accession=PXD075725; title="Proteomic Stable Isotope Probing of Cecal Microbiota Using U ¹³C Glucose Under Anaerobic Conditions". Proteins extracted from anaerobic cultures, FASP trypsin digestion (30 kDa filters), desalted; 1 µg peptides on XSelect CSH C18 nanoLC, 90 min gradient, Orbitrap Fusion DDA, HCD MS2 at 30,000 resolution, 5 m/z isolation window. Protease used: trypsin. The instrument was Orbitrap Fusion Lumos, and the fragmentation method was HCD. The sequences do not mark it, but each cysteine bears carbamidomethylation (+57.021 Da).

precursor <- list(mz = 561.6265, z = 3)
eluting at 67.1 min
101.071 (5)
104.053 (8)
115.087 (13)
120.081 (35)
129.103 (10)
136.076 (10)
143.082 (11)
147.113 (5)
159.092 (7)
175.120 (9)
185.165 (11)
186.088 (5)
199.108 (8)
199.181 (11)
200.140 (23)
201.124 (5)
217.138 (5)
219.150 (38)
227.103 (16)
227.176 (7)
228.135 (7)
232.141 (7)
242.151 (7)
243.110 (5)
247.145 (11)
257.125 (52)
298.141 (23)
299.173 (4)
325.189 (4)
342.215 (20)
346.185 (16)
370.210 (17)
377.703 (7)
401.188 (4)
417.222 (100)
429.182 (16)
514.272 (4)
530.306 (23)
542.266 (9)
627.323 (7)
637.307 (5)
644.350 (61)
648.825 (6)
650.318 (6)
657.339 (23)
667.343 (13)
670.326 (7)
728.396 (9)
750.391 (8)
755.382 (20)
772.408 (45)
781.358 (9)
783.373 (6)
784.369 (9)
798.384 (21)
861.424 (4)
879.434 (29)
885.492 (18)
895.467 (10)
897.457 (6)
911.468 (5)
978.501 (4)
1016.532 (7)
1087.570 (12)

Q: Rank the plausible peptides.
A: AANLPEAMIQNIANGR (confidence 99%)

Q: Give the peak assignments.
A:
175.120 y1+
232.141 y2+
346.185 y3+
417.222 y4+
530.306 y5+
644.350 y6+
772.408 y7+
885.492 y8+
1016.532 y9+
1087.570 y10+
657.339 y12++
514.272 y14+++
143.082 b2+
257.125 b3+
370.210 b4+
667.343 b7+
798.384 b8+
911.468 b9+
627.323 y6-NH3+
755.382 y7-NH3+
648.825 y12-NH3++
650.318 b7-NH3+
781.358 b8-NH3+
115.087 a2+
342.215 a4+
186.088 int. AN
199.108 int. PE-CO
200.140 int. NL-CO
227.103 int. PE
228.135 int. NL
242.151 int. IQ
243.110 int. QN
298.141 int. PEA
299.173 int. ANL
325.189 int. NLP
429.182 int. PEAM
542.266 int. PEAMI
670.326 int. PEAMIQ
101.071 imm(Q)
104.053 imm(M)